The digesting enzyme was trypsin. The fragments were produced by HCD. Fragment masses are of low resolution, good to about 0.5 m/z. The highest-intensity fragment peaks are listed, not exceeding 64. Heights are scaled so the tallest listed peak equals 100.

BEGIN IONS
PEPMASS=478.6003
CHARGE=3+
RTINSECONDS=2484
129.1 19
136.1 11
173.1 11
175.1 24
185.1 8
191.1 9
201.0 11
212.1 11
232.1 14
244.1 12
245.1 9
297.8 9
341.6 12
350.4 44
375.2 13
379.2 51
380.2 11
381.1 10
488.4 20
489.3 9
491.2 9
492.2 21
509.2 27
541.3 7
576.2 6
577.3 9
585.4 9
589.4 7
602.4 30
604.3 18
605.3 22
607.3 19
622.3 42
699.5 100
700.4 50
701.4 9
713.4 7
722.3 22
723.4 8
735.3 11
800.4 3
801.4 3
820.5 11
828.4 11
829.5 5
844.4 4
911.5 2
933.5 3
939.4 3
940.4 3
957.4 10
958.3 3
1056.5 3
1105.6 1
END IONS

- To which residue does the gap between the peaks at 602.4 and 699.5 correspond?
  Observed difference: 97.1. Matching residue: proline (P). Residue mass: 97.1.

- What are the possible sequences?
  QHDQLLPNLTVR
Confidence: 0.99

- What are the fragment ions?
  175.1 y1
191.1 b3^2
350.4 y6^2
375.2 y3
488.4 y4
491.2 b4-18
492.2 b4-17
509.2 b4
602.4 y5
604.3 b5-18
605.3 b5-17
622.3 b5
699.5 y6
700.4 y6+i
735.3 b6

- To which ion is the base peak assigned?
  m/z 699.5 is y6: the last 6 residues (PNLTVR), charge 1+.

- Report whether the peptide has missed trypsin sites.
  Missed cleavages: none.